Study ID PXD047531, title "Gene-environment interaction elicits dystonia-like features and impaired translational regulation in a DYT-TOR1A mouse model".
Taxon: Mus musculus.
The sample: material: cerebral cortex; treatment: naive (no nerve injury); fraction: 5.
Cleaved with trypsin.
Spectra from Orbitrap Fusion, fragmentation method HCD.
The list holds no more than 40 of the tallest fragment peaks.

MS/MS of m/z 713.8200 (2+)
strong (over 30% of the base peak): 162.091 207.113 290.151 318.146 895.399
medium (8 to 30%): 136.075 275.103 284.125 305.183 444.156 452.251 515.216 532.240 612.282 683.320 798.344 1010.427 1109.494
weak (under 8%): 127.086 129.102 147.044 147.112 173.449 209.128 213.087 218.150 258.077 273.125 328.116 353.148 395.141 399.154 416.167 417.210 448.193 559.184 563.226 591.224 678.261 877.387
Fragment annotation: 129.10 y1-H2O, 136.08 imm Y, 147.11 y1, 162.09 a1, 213.09 int(DP), 218.15 y2, 284.13 int(PDA), 290.15 a2, 305.18 y3, 318.15 b2, 328.12 int(DPD), 395.14 int(C[Carbamidomethyl]FS), 399.15 int(DPDA), 417.21 b3, 444.16 int(PDAC[Carbamidomethyl]), 452.25 y4, 515.22 b4-NH3, 532.24 b4, 591.22 int(PDAC[Carbamidomethyl]F), 612.28 y5, 678.26 int(PDAC[Carbamidomethyl]FS), 683.32 y6, 798.34 y7, 877.39 y8-H2O, 895.40 y8, 1010.43 y9, 1109.49 y10
Peptide: [Delta:H(2)C(2)]-YQVDPDAC[Carbamidomethyl]FSAK
Conf.: 0.85
Precursor error: +1.4 ppm | Source protein: Non-selective voltage-gated ion channel VDAC1 (Vdac1, Q60932) | Location: 238-249 | Measured neutral mass: 1425.625 Da